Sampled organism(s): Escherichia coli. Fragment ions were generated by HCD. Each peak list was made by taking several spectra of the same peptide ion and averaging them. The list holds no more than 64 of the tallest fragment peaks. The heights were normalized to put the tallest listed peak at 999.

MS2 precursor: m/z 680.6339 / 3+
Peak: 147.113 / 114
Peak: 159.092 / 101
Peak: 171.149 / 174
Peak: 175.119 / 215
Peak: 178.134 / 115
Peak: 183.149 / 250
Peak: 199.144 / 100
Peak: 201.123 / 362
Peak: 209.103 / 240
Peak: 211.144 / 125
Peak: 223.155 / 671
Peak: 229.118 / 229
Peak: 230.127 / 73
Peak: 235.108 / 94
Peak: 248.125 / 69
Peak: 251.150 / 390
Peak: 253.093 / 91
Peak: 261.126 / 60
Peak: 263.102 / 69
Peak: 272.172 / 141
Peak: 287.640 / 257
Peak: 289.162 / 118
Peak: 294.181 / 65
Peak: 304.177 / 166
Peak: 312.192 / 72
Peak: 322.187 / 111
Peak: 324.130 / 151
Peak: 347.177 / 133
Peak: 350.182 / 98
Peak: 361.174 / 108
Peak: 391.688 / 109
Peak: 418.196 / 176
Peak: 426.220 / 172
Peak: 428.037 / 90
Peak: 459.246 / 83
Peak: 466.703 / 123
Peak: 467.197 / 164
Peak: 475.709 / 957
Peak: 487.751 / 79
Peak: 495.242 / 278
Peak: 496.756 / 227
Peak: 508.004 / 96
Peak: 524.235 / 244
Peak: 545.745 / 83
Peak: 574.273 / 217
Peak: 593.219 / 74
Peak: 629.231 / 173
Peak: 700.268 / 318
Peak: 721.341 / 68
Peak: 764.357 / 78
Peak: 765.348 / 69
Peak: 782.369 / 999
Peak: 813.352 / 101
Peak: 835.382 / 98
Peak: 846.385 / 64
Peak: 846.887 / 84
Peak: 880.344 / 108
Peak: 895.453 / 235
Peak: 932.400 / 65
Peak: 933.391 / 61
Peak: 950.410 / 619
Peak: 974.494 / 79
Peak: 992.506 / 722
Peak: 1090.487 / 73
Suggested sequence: HIAHDFNDPLTWS(ph)HNR [0.99]
Calculated mass: 2038.8799 Da
Protein match: Chaperone protein HtpG (htpG, P0A6Z3)
Position in protein: 252-267
Fragment assignments: 159.09 (imm(W)), 175.12 (y1), 183.15 (internal PL-CO), 209.10 (internal AH), 211.14 (internal PL), 223.16 (a2), 230.13 (b4++), 235.11 (internal DF-CO), 248.13 (y4-H3PO4++), 251.15 (b2), 253.09 (internal HD), 263.10 (internal DF), 287.64 (b5++), 289.16 (y2), 294.18 (internal PLT-H2O), 304.18 (b3-H2O), 312.19 (internal PLT), 322.19 (b3), 324.13 (internal AHD), 361.17 (b6++), 391.69 (y6-H3PO4++), 418.20 (b7++), 426.22 (y3), 459.25 (b4), 466.70 (b8-H2O++), 467.20 (b8-NH3++), 475.71 (b8++), 495.24 (y4-H3PO4), 496.76 (y8-H3PO4++), 524.24 (b9++), 545.75 (y8++), 574.27 (b5), 593.22 (y4), 721.34 (b6), 782.37 (y6-H3PO4), 835.38 (b7), 846.39 (y14-H3PO4++), 846.89 (y14-H3PO4++ 13C), 880.34 (y6), 895.45 (y7-H3PO4), 932.40 (b8-H2O), 933.39 (b15++), 950.41 (b8), 992.51 (y8-H3PO4), 1090.49 (y8)